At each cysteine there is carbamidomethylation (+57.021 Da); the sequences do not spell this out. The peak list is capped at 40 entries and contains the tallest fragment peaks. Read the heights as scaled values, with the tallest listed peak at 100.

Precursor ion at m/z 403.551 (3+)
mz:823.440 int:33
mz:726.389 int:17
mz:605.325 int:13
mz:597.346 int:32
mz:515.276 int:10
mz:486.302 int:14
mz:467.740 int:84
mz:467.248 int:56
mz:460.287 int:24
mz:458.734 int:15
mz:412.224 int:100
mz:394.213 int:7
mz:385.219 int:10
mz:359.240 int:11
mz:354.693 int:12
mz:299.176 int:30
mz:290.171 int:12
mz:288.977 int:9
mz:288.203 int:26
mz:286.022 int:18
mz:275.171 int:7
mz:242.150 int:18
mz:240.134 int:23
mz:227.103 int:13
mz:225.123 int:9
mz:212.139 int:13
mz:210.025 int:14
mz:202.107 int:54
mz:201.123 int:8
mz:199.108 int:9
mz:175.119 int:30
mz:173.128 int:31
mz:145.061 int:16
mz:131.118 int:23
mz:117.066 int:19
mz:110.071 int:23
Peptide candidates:
  GSIQPEHTLAR 0.50
  GSLQPEHTLAR 0.50
Mass alone cannot separate the I and L versions.
Precursor neutral mass: 1207.631 Da
Labelled peaks under the best match:
mz:823.440 int:33 "y7"
mz:726.389 int:17 "y6"
mz:605.325 int:13 "?"
mz:597.346 int:32 "y5"
mz:515.276 int:10 "?"
mz:486.302 int:14 "?"
mz:467.740 int:84 "y8-NH3(2+)"
mz:467.248 int:56 "y8-H2O(2+)"
mz:460.287 int:24 "y4"
mz:458.734 int:15 "?"
mz:412.224 int:100 "y7(2+)"
mz:394.213 int:7 "?"
mz:385.219 int:10 "?"
mz:359.240 int:11 "y3"
mz:354.693 int:12 "y6-H2O(2+)"
mz:299.176 int:30 "y5(2+)"
mz:290.171 int:12 "y5-H2O(2+)"
mz:288.977 int:9 "?"
mz:288.203 int:26 "?"
mz:286.022 int:18 "?"
mz:275.171 int:7 "?"
mz:242.150 int:18 "int. IQ"
mz:240.134 int:23 "b3-H2O"
mz:227.103 int:13 "int. PE"
mz:225.123 int:9 "?"
mz:212.139 int:13 "?"
mz:210.025 int:14 "?"
mz:202.107 int:54 "?"
mz:201.123 int:8 "int. SI"
mz:199.108 int:9 "int. PE-CO"
mz:175.119 int:30 "y1"
mz:173.128 int:31 "int. SI-CO"
mz:145.061 int:16 "b2"
mz:131.118 int:23 "?"
mz:117.066 int:19 "a2"
mz:110.071 int:23 "imm H"

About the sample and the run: Sample conditions: material: biological traces on historical clothing; extract: SDS-PAGE single band, trypsin digest. The proteins underwent trypsin digestion. Recorded on Orbitrap Astral.